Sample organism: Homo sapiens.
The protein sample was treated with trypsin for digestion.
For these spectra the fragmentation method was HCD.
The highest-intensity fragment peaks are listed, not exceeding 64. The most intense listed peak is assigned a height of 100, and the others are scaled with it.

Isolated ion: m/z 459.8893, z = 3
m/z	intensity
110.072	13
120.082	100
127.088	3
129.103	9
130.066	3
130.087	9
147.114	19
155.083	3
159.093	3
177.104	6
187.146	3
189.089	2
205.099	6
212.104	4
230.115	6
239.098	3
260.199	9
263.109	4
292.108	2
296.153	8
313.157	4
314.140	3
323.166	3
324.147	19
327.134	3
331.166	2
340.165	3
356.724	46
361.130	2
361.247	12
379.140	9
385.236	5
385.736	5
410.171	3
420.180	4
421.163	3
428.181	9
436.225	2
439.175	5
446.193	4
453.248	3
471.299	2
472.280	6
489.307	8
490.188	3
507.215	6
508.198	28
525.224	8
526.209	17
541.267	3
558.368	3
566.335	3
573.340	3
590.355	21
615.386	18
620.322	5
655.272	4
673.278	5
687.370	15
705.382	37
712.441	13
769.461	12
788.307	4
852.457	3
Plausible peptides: {"HWN(deam)SFDTQTLK": "very high"}
Modified residues: deamidation on N3
Elemental formula: C62H88N16O20
Theoretical neutral mass: 1376.6361 Da
Share of listed intensity explained: 63%
From protein: Natural cytotoxicity triggering receptor 3 ligand 1 (NCR3LG1, Q68D85)
Location: 304-314
Taxon: Homo sapiens
Neutral mass: 1376.646 Da
Residues whose order the peaks leave open: H1-W2
Assignments:
110.072	13	Imm-H
120.082	100	Imm-F
127.088	3	unknown
129.103	9	y1-H2O
130.066	3	unknown
130.087	9	y1-NH3
147.114	19	y1
155.083	3	unknown
159.093	3	Imm-W
177.104	6	unknown
187.146	3	unknown
189.089	2	unknown
205.099	6	unknown
212.104	4	TQ-H2O internal
230.115	6	TQ internal
239.098	3	unknown
260.199	9	y2
263.109	4	unknown
292.108	2	unknown
296.153	8	a2
313.157	4	unknown
314.140	3	unknown
323.166	3	unknown
324.147	19	b2
327.134	3	unknown
331.166	2	TQT internal
340.165	3	unknown
356.724	46	unknown
361.130	2	unknown
361.247	12	y3
379.140	9	unknown
385.236	5	unknown
385.736	5	unknown
410.171	3	unknown
420.180	4	unknown
421.163	3	b3-H2O
428.181	9	unknown
436.225	2	unknown
439.175	5	b3
446.193	4	DTQT internal
453.248	3	unknown
471.299	2	y4-H2O
472.280	6	y4-NH3
489.307	8	y4
490.188	3	unknown
507.215	6	unknown
508.198	28	b4-H2O
525.224	8	unknown
526.209	17	b4
541.267	3	unknown
558.368	3	unknown
566.335	3	unknown
573.340	3	unknown
590.355	21	y5
615.386	18	unknown
620.322	5	unknown
655.272	4	b5-H2O
673.278	5	b5
687.370	15	y6-H2O
705.382	37	y6
712.441	13	unknown
769.461	12	unknown
788.307	4	b6
852.457	3	y7